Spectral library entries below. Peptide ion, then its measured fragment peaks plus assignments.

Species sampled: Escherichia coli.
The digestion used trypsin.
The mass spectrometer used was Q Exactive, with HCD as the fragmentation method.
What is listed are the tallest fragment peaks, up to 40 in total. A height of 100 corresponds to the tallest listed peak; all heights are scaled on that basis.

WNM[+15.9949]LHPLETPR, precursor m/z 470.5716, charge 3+
110.071 73 imm(H)
115.055 5
120.081 19
127.086 6
129.102 8
130.065 25
132.081 35
159.092 82 imm(W)
170.060 100
170.091 6
175.119 13 y1
181.060 6
183.149 19 int PL-CO
187.086 12
198.087 6
211.143 8 int PL
214.097 5
223.155 8 int LH-CO
234.123 5
251.150 8 int LH
255.145 13 y2-NH3
262.085 20 int NM[+15.9949]
272.171 11 y2
284.102 6 b2-NH3
329.191 5
340.186 5 int PLE
356.703 18 y6++
373.219 18 y3
375.170 7 int NM[+15.9949]L
416.226 8 y7-H2O++
425.231 8 y7++
441.235 5 int PLET
484.243 6
502.262 25 y4
580.315 5
589.289 7
615.345 23 y5
668.369 6
712.397 94 y6
849.455 14 y7
Confidence: confident

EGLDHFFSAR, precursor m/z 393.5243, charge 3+
84.045 53 imm(E-H2O)
84.081 5
86.097 91 imm(L/I)
96.294 4
102.055 8 a1
110.071 52 imm(H)
113.071 4
116.071 4
120.081 100 imm(F)
129.102 5
131.081 4
141.066 12
143.118 18
147.112 5
158.092 12 y1-NH3
159.076 4 a2
169.060 12 b2-H2O
175.119 30 y1
225.098 14 int DH-CO
229.131 5 y2-NH3
235.082 9
236.066 9
246.156 9 y2
253.093 40 int DH
257.139 7 int HF-CO
285.134 7 int HF
316.161 5 y3-NH3
333.187 41 y3
366.177 4 int LDH
382.695 17 y6++
400.159 7 int DHF
431.203 6 y7-H2O++
440.209 15 y7++
480.255 39 y4
506.234 9
525.263 5 y9++
534.230 13 b5-H2O
627.323 45 y5
653.305 4
764.385 5 y6
Confidence: confident

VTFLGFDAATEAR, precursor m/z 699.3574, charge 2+
101.071 2
103.054 3
104.162 3
110.071 4
120.081 100 imm(F)
128.107 8
129.102 4
136.076 8
143.118 2 int LG-CO
158.092 2 y1-NH3
171.113 2 int LG
173.128 11 a2
175.119 12 y1
177.102 3
183.113 19 b2-H2O
201.123 12 b2
221.128 12 int TF-CO
229.131 3 y2-NH3
233.165 19 int FL-CO
246.156 19 y2
249.123 9 int TF
249.160 3
261.159 7 int FL
285.159 5
318.181 4 int FLG
320.124 3 int GFD
330.181 32 b3-H2O
348.191 4 b3
375.199 3 y3
459.220 2 y4-NH3
476.246 5 y4
547.283 7 y5
618.320 30 y6
733.346 17 y7
880.415 14 y8
919.423 2 y9-H2O
920.416 2 y9-NH3
937.436 63 y9
1050.521 19 y10
1197.589 9 y11
Confidence: confident